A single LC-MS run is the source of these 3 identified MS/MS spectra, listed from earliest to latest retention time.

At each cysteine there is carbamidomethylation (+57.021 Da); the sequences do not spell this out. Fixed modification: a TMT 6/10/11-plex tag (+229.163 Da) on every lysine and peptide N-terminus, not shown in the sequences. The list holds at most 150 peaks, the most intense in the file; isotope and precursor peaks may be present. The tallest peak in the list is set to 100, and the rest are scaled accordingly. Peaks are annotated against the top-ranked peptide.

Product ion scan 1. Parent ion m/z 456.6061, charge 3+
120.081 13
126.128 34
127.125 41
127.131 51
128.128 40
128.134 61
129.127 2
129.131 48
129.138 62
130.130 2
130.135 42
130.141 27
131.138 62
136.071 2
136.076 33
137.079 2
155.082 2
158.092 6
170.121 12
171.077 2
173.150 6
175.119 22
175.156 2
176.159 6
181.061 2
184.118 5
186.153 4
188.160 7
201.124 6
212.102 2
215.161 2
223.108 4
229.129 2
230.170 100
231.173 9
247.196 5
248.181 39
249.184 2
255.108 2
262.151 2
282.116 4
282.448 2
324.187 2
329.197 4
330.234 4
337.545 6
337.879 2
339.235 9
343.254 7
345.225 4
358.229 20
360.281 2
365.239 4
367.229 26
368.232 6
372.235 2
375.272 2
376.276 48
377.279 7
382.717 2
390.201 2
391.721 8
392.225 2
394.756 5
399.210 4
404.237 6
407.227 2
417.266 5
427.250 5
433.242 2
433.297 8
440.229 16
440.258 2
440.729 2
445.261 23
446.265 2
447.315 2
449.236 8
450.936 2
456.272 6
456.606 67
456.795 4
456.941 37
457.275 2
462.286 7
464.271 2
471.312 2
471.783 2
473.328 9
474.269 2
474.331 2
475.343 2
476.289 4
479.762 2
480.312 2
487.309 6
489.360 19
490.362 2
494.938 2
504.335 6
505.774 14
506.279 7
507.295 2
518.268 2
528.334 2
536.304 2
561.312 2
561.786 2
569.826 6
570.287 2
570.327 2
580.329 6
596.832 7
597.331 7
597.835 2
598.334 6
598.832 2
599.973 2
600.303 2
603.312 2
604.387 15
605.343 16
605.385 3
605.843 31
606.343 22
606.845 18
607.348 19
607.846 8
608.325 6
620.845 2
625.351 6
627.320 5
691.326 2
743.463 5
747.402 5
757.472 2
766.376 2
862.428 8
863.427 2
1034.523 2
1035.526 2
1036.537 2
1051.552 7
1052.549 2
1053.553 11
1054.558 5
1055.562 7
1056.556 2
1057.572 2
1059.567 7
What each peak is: 376.276 = y(1) +K; 489.360 = y(2) +L; 604.387 = y(3) +D; 358.229 = b(1) +Q; 445.261 = b(2) +S; 608.325 = b(3) +Y; 382.717 = b(4)^2+ +R; 440.229 = b(5)^2+ +D; 743.463 = y(4)-NH3; 372.235 = y(4)-NH3^2+; 427.250 = b(2)-H2O; 747.402 = b(4)-NH3; 862.428 = b(5)-NH3; 330.234 = a(1); 417.266 = a(2); 580.329 = a(3); 450.936 = parent-NH3^3+; 456.606 = parent^3+; 136.076 = imm Y; 230.170 = intact tag; 126.128 = reporter ion; 127.125 = reporter ion; 127.131 = reporter ion; 128.128 = reporter ion; 128.134 = reporter ion; 129.127 = reporter ion; 129.131 = reporter ion; 129.138 = reporter ion; 130.130 = reporter ion; 130.135 = reporter ion; 130.141 = reporter ion; 131.138 = reporter ion; 137.079 = imm Y isotope; 231.173 = intact tag isotope; 377.279 = y(1) isotope; 440.729 = b(5)^2+ isotope; 446.265 = b(2) isotope; 456.941 = parent^3+ isotope; 457.275 = parent^3+ 2nd isotope; 490.362 = y(2) isotope; 605.385 = y(3) isotope; 863.427 = b(5)-NH3 isotope
Likeliest peptide: QSYRDLK
Assignment confidence: 99%
Also possible: none in contention
Molecular formula: C55[13C]8H104N14[15N]2O17
Source protein: Bifunctional phosphoribosylaminoimidazole carboxylase/phosphoribosylaminoimidazole succinocarboxamide synthetase (PAICS, P22234)

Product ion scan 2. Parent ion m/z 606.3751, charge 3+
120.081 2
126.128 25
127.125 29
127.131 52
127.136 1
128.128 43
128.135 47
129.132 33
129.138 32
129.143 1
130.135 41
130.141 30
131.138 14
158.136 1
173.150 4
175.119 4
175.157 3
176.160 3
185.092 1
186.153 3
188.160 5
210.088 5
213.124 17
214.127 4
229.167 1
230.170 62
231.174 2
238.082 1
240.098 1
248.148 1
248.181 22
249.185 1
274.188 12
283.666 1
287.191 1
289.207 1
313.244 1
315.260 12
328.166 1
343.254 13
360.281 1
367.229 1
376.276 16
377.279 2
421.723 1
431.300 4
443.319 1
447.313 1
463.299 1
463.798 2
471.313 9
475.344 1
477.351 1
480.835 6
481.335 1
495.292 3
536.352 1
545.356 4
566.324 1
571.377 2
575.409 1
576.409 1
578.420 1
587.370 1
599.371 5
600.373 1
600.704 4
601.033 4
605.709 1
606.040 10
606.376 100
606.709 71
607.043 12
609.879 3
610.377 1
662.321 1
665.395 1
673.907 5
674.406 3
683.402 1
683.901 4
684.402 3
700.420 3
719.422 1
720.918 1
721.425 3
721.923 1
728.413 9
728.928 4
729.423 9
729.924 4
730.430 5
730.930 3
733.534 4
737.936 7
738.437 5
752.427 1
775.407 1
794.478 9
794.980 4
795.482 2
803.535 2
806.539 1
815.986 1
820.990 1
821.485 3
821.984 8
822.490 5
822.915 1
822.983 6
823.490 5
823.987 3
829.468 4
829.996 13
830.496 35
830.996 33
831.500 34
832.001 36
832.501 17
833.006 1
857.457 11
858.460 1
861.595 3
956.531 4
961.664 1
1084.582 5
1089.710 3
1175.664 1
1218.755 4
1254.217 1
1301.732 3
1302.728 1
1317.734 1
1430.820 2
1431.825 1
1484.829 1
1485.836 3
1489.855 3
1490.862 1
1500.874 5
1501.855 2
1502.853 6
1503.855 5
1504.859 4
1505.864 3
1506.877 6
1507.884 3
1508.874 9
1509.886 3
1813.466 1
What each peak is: 376.276 = y(1) +K; 733.534 = y(2) +K; 861.595 = y(3) +Q; 431.300 = y(3)^2+; 480.835 = y(4)^2+ +V; 1089.710 = y(5) +E; 545.356 = y(5)^2+; 1218.755 = y(6) +E; 609.879 = y(6)^2+; 673.907 = y(7)^2+ +Q; 737.936 = y(8)^2+ +Q; 343.254 = b(1) +L; 471.313 = b(2) +Q; 599.371 = b(3) +Q; 728.413 = b(4) +E; 857.457 = b(5) +E; 956.531 = b(6) +V; 1084.582 = b(7) +Q; 721.425 = b(8)^2+ +K; 536.352 = y(5)-H2O^2+; 665.395 = y(7)-NH3^2+; 728.928 = y(8)-H2O^2+; 315.260 = a(1); 443.319 = a(2); 571.377 = a(3); 700.420 = a(4); 829.468 = a(5); 600.704 = parent-NH3^3+; 606.376 = parent^3+; 230.170 = intact tag; 126.128 = reporter ion; 127.125 = reporter ion; 127.131 = reporter ion; 127.136 = reporter ion; 128.128 = reporter ion; 128.135 = reporter ion; 129.132 = reporter ion; 129.138 = reporter ion; 129.143 = reporter ion; 130.135 = reporter ion; 130.141 = reporter ion; 131.138 = reporter ion; 231.174 = intact tag isotope; 377.279 = y(1) isotope; 481.335 = y(4)^2+ isotope; 600.373 = b(3) isotope; 601.033 = parent-NH3^3+ isotope; 606.709 = parent^3+ isotope; 607.043 = parent^3+ 2nd isotope; 610.377 = y(6)^2+ isotope; 674.406 = y(7)^2+ isotope; 721.923 = b(8)^2+ isotope; 729.423 = b(4) isotope; 730.430 = b(4) 2nd isotope; 738.437 = y(8)^2+ isotope; 858.460 = b(5) isotope
Likeliest peptide: LQQEEVQKK
Assignment confidence: 99%
Also possible: none in contention
Molecular formula: C72[13C]12H144N17[15N]3O23
Source protein: Kinectin (KTN1, Q86UP2)

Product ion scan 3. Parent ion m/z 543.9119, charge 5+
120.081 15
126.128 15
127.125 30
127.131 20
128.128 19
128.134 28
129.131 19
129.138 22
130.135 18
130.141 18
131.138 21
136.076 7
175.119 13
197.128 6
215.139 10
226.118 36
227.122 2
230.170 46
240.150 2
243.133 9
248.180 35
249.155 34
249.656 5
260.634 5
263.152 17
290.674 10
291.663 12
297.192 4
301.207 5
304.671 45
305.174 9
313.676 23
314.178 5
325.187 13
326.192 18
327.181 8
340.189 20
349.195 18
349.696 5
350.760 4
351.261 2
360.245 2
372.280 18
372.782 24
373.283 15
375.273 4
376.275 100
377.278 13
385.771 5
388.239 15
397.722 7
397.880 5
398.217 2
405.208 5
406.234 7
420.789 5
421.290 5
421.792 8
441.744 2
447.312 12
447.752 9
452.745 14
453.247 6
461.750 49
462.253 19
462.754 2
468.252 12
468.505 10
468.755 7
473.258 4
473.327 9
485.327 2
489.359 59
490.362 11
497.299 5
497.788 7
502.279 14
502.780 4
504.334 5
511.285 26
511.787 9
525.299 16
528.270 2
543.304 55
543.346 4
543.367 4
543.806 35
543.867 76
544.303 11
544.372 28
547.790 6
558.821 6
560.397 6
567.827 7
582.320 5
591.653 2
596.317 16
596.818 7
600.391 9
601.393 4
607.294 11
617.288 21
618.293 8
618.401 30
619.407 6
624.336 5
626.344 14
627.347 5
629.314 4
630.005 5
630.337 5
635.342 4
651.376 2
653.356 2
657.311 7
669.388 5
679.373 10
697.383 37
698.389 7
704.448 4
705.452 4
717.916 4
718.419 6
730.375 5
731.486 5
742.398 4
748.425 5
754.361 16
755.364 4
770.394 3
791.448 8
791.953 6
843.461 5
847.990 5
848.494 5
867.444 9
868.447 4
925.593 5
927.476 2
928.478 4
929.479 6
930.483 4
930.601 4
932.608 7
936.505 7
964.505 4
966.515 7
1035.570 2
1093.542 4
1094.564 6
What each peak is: 376.275 = y(1) +K; 489.359 = y(2) +L; 618.401 = y(3) +E; 731.486 = y(4) +L; 925.593 = y(6) +PP; 717.916 = y(10)^2+; 791.448 = y(11)^2+ +F; 847.990 = y(12)^2+ +L; 301.207 = b(1) +A; 388.239 = b(2) +S; 525.299 = b(3) +H; 263.152 = b(3)^2+; 626.344 = b(4) +T; 313.676 = b(4)^2+; 697.383 = b(5) +A; 349.195 = b(5)^2+; 397.722 = b(6)^2+ +P; 461.750 = b(7)^2+ +Q; 511.285 = b(8)^2+ +V; 567.827 = b(9)^2+ +L; 630.005 = b(15)^3+; 600.391 = y(3)-H2O; 304.671 = b(4)-H2O^2+; 679.373 = b(5)-H2O; 340.189 = b(5)-H2O^2+; 452.745 = b(7)-H2O^2+; 502.279 = b(8)-H2O^2+; 558.821 = b(9)-H2O^2+; 360.245 = a(2); 497.299 = a(3); 669.388 = a(5); 215.139 = int. LE-CO; 226.118 = int. PQ; 243.133 = int. LE; 325.187 = int. PQV; 528.270 = int. FSHR; 120.081 = imm F; 230.170 = intact tag; 126.128 = reporter ion; 127.125 = reporter ion; 127.131 = reporter ion; 128.128 = reporter ion; 128.134 = reporter ion; 129.131 = reporter ion; 129.138 = reporter ion; 130.135 = reporter ion; 130.141 = reporter ion; 131.138 = reporter ion; 227.122 = int. PQ isotope; 305.174 = b(4)-H2O^2+ isotope; 314.178 = b(4)^2+ isotope; 349.696 = b(5)^2+ isotope; 377.278 = y(1) isotope; 453.247 = b(7)-H2O^2+ isotope; 462.253 = b(7)^2+ isotope; 462.754 = b(7)^2+ 2nd isotope; 490.362 = y(2) isotope; 502.780 = b(8)-H2O^2+ isotope; 511.787 = b(8)^2+ isotope; 601.393 = y(3)-H2O isotope; 619.407 = y(3) isotope; 627.347 = b(4) isotope; 630.337 = b(15)^3+ isotope; 698.389 = b(5) isotope; 718.419 = y(10)^2+ isotope; 791.953 = y(11)^2+ isotope; 848.494 = y(12)^2+ isotope
Likeliest peptide: ASHTAPQVLFSHREPPLELK
Assignment confidence: 99%
Also possible: none in contention
Molecular formula: C118[13C]8H201N31[15N]2O33
Source protein: Actin-related protein 2/3 complex subunit 2 (ARPC2, O15144)

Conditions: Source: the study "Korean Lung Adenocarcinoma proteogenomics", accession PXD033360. Sample organism: Homo sapiens. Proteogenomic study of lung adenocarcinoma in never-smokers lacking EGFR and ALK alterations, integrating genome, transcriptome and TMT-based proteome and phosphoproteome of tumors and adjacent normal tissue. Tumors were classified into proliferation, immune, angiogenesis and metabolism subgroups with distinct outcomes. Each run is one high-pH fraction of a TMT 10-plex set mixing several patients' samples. Experimental condition: material: lung tissue; clinical group: never-smoker lung adenocarcinoma without EGFR or ALK alteration; extract: tryptic peptides, high-pH reversed-phase fraction, global proteome; fraction: 21. Protease used: trypsin. Fragment spectra were generated by HCD and measured on Q Exactive.